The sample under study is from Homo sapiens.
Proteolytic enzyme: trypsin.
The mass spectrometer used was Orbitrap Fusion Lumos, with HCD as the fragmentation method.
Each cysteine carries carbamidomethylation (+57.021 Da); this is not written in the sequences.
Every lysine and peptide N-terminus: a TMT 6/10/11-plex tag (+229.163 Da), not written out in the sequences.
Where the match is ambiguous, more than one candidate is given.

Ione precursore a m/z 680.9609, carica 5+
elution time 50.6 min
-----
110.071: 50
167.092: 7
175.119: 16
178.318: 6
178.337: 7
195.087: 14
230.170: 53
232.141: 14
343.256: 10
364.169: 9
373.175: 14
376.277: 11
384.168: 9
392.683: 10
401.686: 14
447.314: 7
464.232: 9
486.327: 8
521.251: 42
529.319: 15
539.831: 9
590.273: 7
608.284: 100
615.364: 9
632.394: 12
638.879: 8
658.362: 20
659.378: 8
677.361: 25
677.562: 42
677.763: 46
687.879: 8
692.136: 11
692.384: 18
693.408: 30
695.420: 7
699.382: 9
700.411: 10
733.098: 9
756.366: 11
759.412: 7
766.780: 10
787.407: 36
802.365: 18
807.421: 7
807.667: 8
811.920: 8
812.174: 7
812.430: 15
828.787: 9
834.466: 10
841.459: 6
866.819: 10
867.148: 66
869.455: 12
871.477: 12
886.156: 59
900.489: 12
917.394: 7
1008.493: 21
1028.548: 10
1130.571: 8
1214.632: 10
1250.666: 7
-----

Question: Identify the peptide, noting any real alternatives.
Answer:
1. IGEEEIQKPEEKVTWDGHSGSMAR | 0.99

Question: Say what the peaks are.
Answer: imm H = 110.071 | internal GH-CO = 167.092 | y1 = 175.119 | internal GH = 195.087 | whole tag = 230.170 | b1 = 343.256 | y7-H2O++ = 364.169 | y7++ = 373.175 | y8-H2O++ = 392.683 | y8++ = 401.686 | y4 = 464.232 | internal QK = 486.327 | y5 = 521.251 | b3 = 529.319 | y6-H2O = 590.273 | y6 = 608.284 | b4 = 658.362 | precursor-H2O^5 = 677.361 | precursor-NH3^5 = 677.562 | precursor-NH3^5 isotope = 677.763 | b8++ = 693.408 | b13+++ = 733.098 | a5 = 759.412 | b14+++ = 766.780 | b5 = 787.407 | y8 = 802.365 | b16+++ = 867.148 | b17+++ = 886.156 | b6 = 900.489 | y9 = 917.394 | y16++ = 1008.493 | b7 = 1028.548

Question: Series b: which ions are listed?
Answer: b1, b3, b4, b5, b6, b7, b8, b13, b14, b16 and b17.